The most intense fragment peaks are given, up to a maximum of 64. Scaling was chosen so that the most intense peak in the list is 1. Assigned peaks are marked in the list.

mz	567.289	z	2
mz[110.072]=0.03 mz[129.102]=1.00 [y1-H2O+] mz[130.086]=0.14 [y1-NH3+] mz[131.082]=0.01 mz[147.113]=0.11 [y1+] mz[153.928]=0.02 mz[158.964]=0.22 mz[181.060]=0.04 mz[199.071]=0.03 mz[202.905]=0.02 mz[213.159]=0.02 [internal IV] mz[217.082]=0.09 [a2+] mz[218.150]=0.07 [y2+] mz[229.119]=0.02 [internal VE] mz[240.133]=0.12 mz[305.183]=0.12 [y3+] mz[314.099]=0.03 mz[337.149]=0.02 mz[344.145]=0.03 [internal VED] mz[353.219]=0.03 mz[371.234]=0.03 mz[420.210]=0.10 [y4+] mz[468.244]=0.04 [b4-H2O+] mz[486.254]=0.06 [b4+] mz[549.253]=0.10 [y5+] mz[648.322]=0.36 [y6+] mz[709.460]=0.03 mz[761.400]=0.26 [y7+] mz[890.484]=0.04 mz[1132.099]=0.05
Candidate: DEKIVEDSAK [99%]
Calculated mass: 1132.5612 Da | Intensity explained: 78% | Backbone bonds with an ion: 7 of 9 | Source protein: Do family serine endopeptidase (FUT82_02860, A0A0B7GXS8) | Location: 398-407 | Observed mass: 1132.563 Da

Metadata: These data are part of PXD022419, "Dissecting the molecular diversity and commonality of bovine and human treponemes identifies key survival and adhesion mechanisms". Digestion of the proteins employed trypsin. The measurements were made on Q Exactive.